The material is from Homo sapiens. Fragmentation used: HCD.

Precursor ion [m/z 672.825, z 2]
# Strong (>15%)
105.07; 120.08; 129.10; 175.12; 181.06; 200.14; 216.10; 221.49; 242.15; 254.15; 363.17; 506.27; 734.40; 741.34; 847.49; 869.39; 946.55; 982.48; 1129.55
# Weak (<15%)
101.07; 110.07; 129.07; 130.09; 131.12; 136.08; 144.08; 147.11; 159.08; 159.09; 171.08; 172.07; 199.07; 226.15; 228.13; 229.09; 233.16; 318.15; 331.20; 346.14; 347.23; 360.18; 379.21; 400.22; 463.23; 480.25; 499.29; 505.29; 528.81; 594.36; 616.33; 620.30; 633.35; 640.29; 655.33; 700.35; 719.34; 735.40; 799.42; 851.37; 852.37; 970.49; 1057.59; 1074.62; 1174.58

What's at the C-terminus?
It is arginine (R).

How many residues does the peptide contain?
Peptide length = 11 residues.

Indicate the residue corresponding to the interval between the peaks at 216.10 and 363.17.
The spacing of 147.07 matches phenylalanine (F), whose residue mass is 147.07.

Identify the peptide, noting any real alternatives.
SQFLQTC(cam)TGFR, almost certain, 99%

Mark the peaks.
175.12 [y1]; 379.21 [y3]; 480.25 [y4]; 640.29 [y5]; 741.34 [y6]; 869.39 [y7]; 982.48 [y8]; 1129.55 [y9]; 216.10 [b2]; 363.17 [b3]; 463.23 [y4-17]; 852.37 [y7-17]; 620.30 [y10-18^2+]; 199.07 [b2-17]; 346.14 [b3-17]; 159.08 [internal-TG]; 242.15 [internal-LQ]; 101.07 [imm. Q]; 120.08 [imm. F]